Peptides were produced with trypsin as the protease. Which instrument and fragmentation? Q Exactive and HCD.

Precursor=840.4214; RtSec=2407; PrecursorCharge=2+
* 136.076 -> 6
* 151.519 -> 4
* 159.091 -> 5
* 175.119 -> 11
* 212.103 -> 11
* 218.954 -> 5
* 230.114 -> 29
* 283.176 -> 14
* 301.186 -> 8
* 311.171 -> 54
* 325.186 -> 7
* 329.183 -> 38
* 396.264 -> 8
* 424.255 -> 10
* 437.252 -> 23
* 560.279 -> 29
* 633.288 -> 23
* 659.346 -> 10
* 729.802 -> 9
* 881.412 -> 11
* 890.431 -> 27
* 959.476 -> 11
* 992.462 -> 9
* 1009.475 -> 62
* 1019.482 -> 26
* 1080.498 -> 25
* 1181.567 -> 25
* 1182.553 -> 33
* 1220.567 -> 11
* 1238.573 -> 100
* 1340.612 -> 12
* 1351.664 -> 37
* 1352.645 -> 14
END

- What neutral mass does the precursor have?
  It is 1678.828 Da, since (m/z − 1.00728) × 2 gives that value.

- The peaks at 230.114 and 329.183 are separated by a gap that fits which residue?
  gap=99.069; residue=valine (V); residue mass=99.068

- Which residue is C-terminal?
  Residue: arginine (R).

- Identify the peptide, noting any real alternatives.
  GATVIGTAGASNQDYVR
Match confidence: 0.99

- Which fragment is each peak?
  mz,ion
136.076,Imm-Y
175.119,y_1+
212.103,b_3-H2O+
230.114,b_3+
301.186,a_4+
311.171,b_4-H2O+
329.183,b_4+
424.255,b_5-H2O+
437.252,y_3+
881.412,y_7+
1009.475,y_9+
1080.498,y_10+
1181.567,y_11+
1220.567,y_12-H2O+
1238.573,y_12+
1351.664,y_13+

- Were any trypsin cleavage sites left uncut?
  None present.

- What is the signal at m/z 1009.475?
  For m/z 1009.475, the assignment is y_9+: the last 9 residues (GASNQDYVR), charge 1+.

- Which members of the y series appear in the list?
  y1, y3, y7, y9, y10, y11, y12 and y13.

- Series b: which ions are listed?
  b3 and b4.